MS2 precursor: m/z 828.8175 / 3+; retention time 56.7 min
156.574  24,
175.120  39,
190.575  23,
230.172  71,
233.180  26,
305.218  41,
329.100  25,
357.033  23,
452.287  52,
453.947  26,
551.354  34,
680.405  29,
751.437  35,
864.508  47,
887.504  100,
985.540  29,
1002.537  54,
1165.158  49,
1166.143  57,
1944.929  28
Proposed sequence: (tmtpro)-FVAELWK(tmtpro)DEIQTIQR
Confidence in the match: very likely, 90%
Next best: none in contention
Molecular formula: C102[13C]14H184N24[15N]4O31
Monoisotopic mass: 2483.4033 Da
Precursor error: +11.0 ppm
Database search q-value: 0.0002
Taxon: Mus musculus
Observed mass: 2483.431 Da
Labelled peaks: 887.504 -> y7 | 1002.537 -> y8 | 452.287 -> b1 | 864.508 -> b5 | 305.218 -> tag ion | 175.120 -> y1 | 751.437 -> b4 | 551.354 -> b2

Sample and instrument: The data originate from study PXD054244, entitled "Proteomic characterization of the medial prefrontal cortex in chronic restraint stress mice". Species: Mus musculus. Sample details: material: medial prefrontal cortex. Protease used: trypsin. The mass spectrometer used for acquisition was Orbitrap Fusion Lumos.